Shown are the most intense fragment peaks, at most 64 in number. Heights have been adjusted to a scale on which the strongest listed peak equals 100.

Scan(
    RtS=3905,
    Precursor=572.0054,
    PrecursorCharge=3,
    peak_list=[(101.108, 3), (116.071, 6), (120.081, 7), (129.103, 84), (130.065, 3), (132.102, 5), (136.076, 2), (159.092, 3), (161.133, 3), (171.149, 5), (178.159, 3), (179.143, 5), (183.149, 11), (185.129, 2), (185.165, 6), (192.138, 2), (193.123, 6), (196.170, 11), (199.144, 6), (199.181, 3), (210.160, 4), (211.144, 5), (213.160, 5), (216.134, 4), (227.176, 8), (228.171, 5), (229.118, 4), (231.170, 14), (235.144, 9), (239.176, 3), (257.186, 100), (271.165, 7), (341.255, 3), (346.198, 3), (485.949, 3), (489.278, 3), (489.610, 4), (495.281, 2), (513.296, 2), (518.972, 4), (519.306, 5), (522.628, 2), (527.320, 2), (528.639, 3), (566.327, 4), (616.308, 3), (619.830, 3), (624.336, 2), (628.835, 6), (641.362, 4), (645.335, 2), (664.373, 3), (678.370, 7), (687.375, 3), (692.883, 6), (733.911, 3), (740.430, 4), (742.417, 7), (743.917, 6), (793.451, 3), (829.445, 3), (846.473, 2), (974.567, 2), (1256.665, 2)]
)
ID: KVIADNVKDWSKVVL 99%
Formula: C79H132N20O22
Matched intensity: 25%
Bond coverage: 11 of 14
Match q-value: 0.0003
Protein: Triosephosphate isomerase (Tpi1, P17751)
Protein's organism: Mus musculus
Order taken from the database: A4-D5, D9-S11
Labelled peaks: y1 132.102, y2 231.170, y7 846.473, y8 974.567, y12(2+) 687.375, y13(2+) 743.917, y14(2+) 793.451, b2 228.171, b3 341.255, b5 527.320, b6 641.362, b7 740.430, b11 1256.665, b11(2+) 628.835, b12(2+) 692.883, b13(2+) 742.417, y2-18 213.160, y7-17 829.445, y12-18(2+) 678.370, b2-18 210.160, b2-17 211.144, b6-17 624.336, b11-18(2+) 619.830, b13-17(2+) 733.911, a1 101.108, precursor-17(3+) 566.327, imm W 159.092

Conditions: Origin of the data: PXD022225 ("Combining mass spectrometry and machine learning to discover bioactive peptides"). organism=Mus musculus. Experimental condition: material: brain; strain: C57BL/KS; genotype: Lepr db/+; health: lean control; time: age 15 weeks. The samples were not digested with a protease. Precursors were fragmented using HCD.